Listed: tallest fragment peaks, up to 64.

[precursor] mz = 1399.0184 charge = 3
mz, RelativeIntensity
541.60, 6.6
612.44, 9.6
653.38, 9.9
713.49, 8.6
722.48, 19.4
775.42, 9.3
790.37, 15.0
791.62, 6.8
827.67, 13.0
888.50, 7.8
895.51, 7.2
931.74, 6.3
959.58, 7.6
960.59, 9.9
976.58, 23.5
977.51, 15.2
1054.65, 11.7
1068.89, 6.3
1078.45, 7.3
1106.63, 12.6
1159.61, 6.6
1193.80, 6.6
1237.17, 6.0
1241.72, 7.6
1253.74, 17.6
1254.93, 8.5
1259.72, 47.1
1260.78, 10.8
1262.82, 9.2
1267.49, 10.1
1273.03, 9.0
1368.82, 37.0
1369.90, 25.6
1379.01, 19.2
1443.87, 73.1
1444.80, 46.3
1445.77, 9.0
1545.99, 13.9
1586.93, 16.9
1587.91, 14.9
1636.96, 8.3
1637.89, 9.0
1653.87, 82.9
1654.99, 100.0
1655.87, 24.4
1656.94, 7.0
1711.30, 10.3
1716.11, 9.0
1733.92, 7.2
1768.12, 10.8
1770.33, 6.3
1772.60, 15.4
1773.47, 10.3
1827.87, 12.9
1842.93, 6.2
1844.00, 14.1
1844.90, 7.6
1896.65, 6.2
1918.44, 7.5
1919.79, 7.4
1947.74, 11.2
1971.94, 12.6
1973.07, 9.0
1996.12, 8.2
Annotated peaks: 653.38: y5; 790.37: y6; 976.58: y7; 1259.72: y10; 1443.87: y12; 722.48: y12++; 1653.87: y14; 827.67: y14++; 1996.12: y17; 1379.01: y23++; 1711.30: y29++; 1827.87: y31++; 612.44: b6; 775.42: b7; 888.50: b8; 959.58: b9; 1106.63: b10; 1253.74: b11; 1368.82: b12; 1586.93: b14; 1842.93: b16; 1636.96: y14-NH3; 1262.82: b22-H2O++; 977.51: y7 isotope; 1254.93: b11 isotope; 1260.78: y10 isotope; 1369.90: b12 isotope; 1444.80: y12 isotope; 1587.91: b14 isotope; 1637.89: y14-NH3 isotope
Peptide candidates: {"RASPEAYLAFFDAFQQQTQTQIPLPSPSVWHYEGER": "secure"}
Calculated mass: 4194.0235 Da
Error: +2.3 ppm
Share of listed intensity explained: 60%
Backbone bonds with an ion: 18 of 35
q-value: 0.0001
Protein's organism: Trypanosoma brucei
Measured neutral mass: 4194.033 Da
Order not fixed by the main ion series: R1-E5, Q17-Q19, T20-I22, P23-L24, P25-S26, P27-V29, Y32-R36

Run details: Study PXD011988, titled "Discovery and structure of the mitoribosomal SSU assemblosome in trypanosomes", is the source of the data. The specimen is from Trypanosoma brucei brucei TREU927. Experimental condition: strain: TREU927; material: affinity-purified mitoribosomal small subunit assembly intermediate. The sample was digested using trypsin. Mass spectrometer: LTQ Orbitrap Elite. Fragment m/z values are accurate only to about 0.5.